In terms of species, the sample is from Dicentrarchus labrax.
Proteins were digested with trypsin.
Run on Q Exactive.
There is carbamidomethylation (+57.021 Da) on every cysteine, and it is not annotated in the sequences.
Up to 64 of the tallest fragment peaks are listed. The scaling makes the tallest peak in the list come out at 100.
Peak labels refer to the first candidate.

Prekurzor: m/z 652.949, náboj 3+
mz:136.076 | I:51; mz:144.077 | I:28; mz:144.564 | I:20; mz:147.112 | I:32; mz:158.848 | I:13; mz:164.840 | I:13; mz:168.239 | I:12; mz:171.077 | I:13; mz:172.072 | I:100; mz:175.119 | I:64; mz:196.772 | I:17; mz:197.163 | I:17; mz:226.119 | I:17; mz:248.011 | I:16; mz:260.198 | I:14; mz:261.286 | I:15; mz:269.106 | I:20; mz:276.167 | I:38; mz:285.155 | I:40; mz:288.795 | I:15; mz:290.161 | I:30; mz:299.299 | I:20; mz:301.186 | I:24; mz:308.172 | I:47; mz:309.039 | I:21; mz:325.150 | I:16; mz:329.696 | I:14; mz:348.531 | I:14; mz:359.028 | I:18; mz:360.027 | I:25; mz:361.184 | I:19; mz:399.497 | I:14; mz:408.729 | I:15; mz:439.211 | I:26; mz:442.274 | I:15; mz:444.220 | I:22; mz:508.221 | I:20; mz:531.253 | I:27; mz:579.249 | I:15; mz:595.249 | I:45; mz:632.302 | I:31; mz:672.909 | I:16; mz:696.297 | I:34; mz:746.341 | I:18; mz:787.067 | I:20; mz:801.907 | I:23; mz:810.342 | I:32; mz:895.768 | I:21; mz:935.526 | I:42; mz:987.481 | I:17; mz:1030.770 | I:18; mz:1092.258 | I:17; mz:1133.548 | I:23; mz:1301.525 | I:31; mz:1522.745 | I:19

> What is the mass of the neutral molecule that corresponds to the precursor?
Mass (neutral) 1955.825 Da, computed as (m/z − 1.00728) × 3.

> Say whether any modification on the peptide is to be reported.
Yes, report oxidation on M14.

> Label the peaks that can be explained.
  136.08 imm. Y
  144.08 a2
  172.07 b2
  175.12 y1
  285.16 b3
  308.17 internal GIH
  325.15 b4-17
  361.18 y3
  439.21 internal GIHM
  444.22 y4-64
  508.22 y4
  531.25 y5-64
  595.25 y5
  632.30 y6-64
  696.30 y6
  746.34 y7-64
  810.34 y7
  987.48 b9
  1301.53 y11-64

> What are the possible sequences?
* NGIGIHMYTCNTSM[Oxidation]ADR | 0.99

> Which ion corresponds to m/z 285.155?
It is b3 at m/z 285.155: the first 3 residues (NGI), charge 1+.